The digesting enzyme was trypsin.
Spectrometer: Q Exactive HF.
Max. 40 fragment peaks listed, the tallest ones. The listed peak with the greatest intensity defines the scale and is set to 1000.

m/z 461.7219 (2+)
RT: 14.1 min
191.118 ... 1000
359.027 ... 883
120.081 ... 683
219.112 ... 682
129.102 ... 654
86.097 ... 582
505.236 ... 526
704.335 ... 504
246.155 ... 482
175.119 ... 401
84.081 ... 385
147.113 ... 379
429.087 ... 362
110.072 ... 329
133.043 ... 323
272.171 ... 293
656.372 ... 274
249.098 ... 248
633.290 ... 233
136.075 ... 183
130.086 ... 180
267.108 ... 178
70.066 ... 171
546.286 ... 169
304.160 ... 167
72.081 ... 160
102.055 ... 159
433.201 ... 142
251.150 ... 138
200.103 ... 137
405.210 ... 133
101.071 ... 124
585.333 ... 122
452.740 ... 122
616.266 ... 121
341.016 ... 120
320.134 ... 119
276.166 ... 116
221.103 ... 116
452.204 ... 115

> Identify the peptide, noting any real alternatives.
AFAQGSDAR (prob. 99%)

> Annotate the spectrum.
{"y1": 175.119, "y2": 246.155, "y5": 505.236, "y6": 633.290, "y7": 704.335, "b2": 219.112, "y6-NH3": 616.266, "a2": 191.118, "Imm-Q": 101.071, "Imm-F": 120.081}

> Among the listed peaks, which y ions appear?
y1, y2, y5, y6 and y7.